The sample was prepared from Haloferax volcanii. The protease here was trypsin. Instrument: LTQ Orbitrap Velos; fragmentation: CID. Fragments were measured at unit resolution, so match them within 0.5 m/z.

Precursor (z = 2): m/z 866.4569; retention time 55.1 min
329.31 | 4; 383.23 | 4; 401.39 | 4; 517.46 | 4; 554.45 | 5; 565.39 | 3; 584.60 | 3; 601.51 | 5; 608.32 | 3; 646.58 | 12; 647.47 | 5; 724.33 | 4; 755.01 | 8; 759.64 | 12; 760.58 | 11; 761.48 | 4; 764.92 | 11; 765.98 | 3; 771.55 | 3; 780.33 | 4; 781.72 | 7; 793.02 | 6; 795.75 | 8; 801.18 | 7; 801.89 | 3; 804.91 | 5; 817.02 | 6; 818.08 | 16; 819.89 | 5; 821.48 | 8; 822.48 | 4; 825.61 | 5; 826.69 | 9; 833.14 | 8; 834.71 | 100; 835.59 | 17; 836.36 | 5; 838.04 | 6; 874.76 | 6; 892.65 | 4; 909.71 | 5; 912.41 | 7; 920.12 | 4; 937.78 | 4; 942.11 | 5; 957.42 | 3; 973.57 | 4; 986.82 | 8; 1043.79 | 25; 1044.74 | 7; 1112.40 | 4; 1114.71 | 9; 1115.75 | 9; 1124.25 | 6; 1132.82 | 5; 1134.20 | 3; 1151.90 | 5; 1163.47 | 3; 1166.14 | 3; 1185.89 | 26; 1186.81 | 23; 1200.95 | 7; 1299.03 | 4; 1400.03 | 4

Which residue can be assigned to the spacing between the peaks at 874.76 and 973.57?
They sit 98.81 apart, and that matches valine (V) (residue mass 99.07).

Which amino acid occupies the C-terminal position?
That is arginine (R).

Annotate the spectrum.
517.46: y(4); 646.58: y(5) +E; 759.64: y(6) +L; 986.82: y(8) +KV; 1043.79: y(9) +G; 1114.71: y(10) +A; 1185.89: y(11) +A; 1299.03: y(12) +I; 1400.03: y(13) +T; 764.92: y(14)++ +Q; 874.76: b(9); 973.57: b(10) +V; 401.39: y(3)-NH3; 601.51: b(6)-NH3; 647.47: y(5) 13C; 1044.74: y(9) 13C; 1186.81: y(11) 13C

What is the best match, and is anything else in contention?
M(+15.99)GQTIAAGKVLEVNER (high)